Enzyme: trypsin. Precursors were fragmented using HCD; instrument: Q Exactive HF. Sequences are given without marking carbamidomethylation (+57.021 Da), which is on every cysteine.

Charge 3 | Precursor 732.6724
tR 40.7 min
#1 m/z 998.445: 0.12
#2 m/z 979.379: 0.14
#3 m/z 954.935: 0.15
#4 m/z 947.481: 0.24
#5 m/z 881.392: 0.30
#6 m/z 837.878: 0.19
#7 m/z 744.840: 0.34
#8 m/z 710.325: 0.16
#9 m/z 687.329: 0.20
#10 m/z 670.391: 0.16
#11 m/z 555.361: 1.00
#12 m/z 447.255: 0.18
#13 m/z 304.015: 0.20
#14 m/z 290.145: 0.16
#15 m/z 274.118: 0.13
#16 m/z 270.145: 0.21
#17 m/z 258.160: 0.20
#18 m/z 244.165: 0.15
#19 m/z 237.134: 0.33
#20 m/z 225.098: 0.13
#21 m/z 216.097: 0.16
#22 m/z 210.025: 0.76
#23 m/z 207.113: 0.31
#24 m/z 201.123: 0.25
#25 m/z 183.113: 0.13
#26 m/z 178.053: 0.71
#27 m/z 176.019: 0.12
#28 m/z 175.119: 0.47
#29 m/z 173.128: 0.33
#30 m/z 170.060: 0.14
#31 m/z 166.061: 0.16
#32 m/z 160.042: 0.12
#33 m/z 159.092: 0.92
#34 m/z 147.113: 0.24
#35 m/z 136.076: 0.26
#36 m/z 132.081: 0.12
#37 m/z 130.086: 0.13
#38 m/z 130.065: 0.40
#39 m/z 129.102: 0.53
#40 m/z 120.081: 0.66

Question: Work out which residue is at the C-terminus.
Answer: The residue is arginine (R).

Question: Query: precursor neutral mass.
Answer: 2194.995 Da; that is (m/z − 1.00728) times 3.

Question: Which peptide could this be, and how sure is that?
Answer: LSSFSWDNCDEGKDPAVIR - 0.99

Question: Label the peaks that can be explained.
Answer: y1 175.12 | y5 555.36 | y6 670.39 | y12^2 687.33 | y13^2 744.84 | y14^2 837.88 | y15^2 881.39 | y16^2 954.94 | y17^2 998.45 | b2 201.12 | b2-H2O 183.11 | b3-H2O 270.15 | a2 173.13 | SW internal 274.12 | imm. F 120.08 | imm. W 159.09

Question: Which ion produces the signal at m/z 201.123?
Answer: It is b2 at m/z 201.123: the first 2 residues (LS), charge 1+.

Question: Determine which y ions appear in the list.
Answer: y1, y5, y6, y12, y13, y14, y15, y16 and y17.

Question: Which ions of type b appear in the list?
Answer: b2.

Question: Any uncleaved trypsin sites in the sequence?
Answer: Missed cleavage count: 1; located after K13.